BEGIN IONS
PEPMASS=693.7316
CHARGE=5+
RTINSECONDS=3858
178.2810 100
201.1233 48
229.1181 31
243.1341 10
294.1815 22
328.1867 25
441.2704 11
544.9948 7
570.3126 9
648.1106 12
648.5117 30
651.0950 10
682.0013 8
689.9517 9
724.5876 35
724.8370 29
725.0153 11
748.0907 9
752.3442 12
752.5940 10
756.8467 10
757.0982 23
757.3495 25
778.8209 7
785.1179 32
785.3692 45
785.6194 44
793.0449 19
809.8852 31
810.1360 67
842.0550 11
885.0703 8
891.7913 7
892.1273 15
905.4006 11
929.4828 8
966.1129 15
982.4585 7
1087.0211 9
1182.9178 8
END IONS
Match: DIVLELEEM(ox)GFEIEASHHEVAPGQHEIDFK
Conf.: probable, 90%
Modifications: oxidation on M9 | Formula: C153H230N38O52S | Monoisotopic mass: 3463.6242 Da | Mass error: -0.7 ppm | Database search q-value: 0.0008 | Protein's organism: Bacillus subtilis | Precursor neutral mass: 3463.622 Da
Identified fragments: 294.1815: y2 | 682.0013: y18+++ | 1087.0211: y19++ | 725.0153: y19+++ | 793.0449: y21+++ | 842.0550: y22+++ | 885.0703: y23+++ | 648.1106: y28^5 | 229.1181: b2 | 328.1867: b3 | 441.2704: b4 | 570.3126: b5 | 201.1233: a2

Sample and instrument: Sample: Bacillus subtilis subsp. subtilis str. 168. Proteolysis: trypsin. Acquisition instrument: Orbitrap Fusion Lumos.